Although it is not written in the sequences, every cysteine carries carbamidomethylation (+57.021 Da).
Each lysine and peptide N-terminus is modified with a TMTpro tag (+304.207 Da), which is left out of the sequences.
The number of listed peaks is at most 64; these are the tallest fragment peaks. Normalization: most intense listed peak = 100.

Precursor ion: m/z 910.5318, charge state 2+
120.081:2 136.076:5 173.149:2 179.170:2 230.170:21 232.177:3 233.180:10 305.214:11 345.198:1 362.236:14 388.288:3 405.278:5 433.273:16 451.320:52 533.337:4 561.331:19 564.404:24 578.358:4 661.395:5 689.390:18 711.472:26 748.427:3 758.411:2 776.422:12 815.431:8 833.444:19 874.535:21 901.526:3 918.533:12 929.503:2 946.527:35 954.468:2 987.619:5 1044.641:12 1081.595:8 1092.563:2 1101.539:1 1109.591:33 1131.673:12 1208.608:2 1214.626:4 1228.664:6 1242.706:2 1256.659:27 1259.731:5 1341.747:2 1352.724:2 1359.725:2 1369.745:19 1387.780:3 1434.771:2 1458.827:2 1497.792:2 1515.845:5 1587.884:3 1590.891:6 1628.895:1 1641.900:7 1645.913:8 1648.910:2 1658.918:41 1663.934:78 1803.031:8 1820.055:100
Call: GAQQSGLYFIK (secure, 99%)
PTMs: only the fixed ones; Elemental formula: C72[13C]14H136N16[15N]4O22; Calculated mass: 1819.0489 Da; Precursor error: +0.1 ppm; Matched intensity: 72%; Protein: Fibrinogen gamma chain (FGG, A0A9F3QUW8); Taxon: Python bivittatus; Stretches of unproven order: none
Ions assigned:
120.081 2 immonium F
136.076 5 immonium Y
173.149 2 n/a
179.170 2 n/a
230.170 21 n/a
232.177 3 n/a
233.180 10 n/a
305.214 11 cleaved tag
345.198 1 n/a
362.236 14 b1
388.288 3 n/a
405.278 5 a2
433.273 16 b2
451.320 52 y1
533.337 4 a3
561.331 19 b3
564.404 24 y2
578.358 4 n/a
661.395 5 a4
689.390 18 b4
711.472 26 y3
748.427 3 a5
758.411 2 b5-H2O
776.422 12 b5
815.431 8 b6-H2O
833.444 19 b6
874.535 21 y4
901.526 3 p-H2O++
918.533 12 a7
929.503 2 b7-NH3
946.527 35 b7
954.468 2 n/a
987.619 5 y5
1044.641 12 y6
1081.595 8 a8
1092.563 2 b8-NH3
1101.539 1 n/a
1109.591 33 b8
1131.673 12 y7
1208.608 2 n/a
1214.626 4 n/a
1228.664 6 a9
1242.706 2 y8-NH3
1256.659 27 b9
1259.731 5 y8
1341.747 2 a10
1352.724 2 b10-NH3
1359.725 2 n/a
1369.745 19 b10
1387.780 3 y9
1434.771 2 n/a
1458.827 2 y10
1497.792 2 n/a
1515.845 5 n/a
1587.884 3 n/a
1590.891 6 n/a
1628.895 1 n/a
1641.900 7 n/a
1645.913 8 n/a
1648.910 2 n/a
1658.918 41 n/a
1663.934 78 n/a
1803.031 8 n/a
1820.055 100 p

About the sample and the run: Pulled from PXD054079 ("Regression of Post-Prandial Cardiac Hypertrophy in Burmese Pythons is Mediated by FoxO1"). Source organism: Python bivittatus. Conditions of this sample: material: heart ventricle tissue; mixed: pooled feeding timepoints (TMT multiplex). Proteins were digested with trypsin. Run on Q Exactive HF-X. Peaks come from MaxQuant's processed lists, in which most multiply charged fragments are given as 1+.